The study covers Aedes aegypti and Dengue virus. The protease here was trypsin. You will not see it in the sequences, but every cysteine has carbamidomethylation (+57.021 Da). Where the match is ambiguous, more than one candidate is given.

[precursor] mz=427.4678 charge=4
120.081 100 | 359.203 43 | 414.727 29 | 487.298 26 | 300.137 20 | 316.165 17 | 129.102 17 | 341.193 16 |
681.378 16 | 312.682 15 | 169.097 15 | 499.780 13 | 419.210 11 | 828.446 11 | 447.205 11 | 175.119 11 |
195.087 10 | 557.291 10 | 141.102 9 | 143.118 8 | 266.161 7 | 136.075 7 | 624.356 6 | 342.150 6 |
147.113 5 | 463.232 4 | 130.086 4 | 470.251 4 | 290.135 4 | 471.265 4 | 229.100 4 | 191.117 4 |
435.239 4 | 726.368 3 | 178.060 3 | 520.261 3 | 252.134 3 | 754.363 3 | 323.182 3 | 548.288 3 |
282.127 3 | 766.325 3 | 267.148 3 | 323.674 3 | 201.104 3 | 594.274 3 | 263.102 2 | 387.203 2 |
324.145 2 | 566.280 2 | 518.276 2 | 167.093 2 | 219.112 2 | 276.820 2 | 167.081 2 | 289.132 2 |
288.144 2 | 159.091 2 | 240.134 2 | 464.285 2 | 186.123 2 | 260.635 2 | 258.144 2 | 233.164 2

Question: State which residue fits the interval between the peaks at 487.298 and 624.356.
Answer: The difference is 137.058, which corresponds to histidine (H), residue mass 137.059.

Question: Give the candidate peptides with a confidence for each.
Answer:
1) MPAFFN(+0.98)GIFGHKPSR 0.99

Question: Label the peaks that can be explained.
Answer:
m/z 120.081: Imm-F
m/z 141.102: internal PA-CO
m/z 167.093: internal GH-CO
m/z 169.097: internal PA
m/z 175.119: y1+
m/z 191.117: internal AF-CO
m/z 195.087: internal GH
m/z 201.104: a2+
m/z 219.112: internal AF
m/z 229.100: b2+
m/z 263.102: internal FN(+0.98)
m/z 266.161: internal HK
m/z 276.820: y7+++
m/z 282.127: b3-H2O+
m/z 300.137: b3+
m/z 312.682: y5++
m/z 316.165: internal PAF
m/z 323.182: internal GHK
m/z 341.193: y6++
m/z 359.203: y3+
m/z 414.727: y7++
m/z 419.210: a4+
m/z 447.205: b4+
m/z 463.232: internal PAFF
m/z 470.251: internal FGHK
m/z 471.265: y8++
m/z 487.298: y4+
m/z 499.780: y9++
m/z 548.288: y10-H2O++
m/z 557.291: y10++
m/z 566.280: a5+
m/z 594.274: b5+
m/z 624.356: y5+
m/z 681.378: y6+
m/z 766.325: b7+
m/z 828.446: y7+

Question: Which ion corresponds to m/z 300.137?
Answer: Peak at m/z 300.137, assigned b3+: the first 3 residues (MPA), charge 1+.

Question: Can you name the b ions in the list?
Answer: b2, b3, b4, b5 and b7.

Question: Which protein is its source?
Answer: Amidase domain-containing protein (110680199, A0A903VLJ8, Aedes aegypti), residues 269 to 283; the same sequence is also encoded elsewhere (other genes: 1).

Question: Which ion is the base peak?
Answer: Ion: Imm-F. m/z: 120.081. Corresponds to the immonium ion of phenylalanine.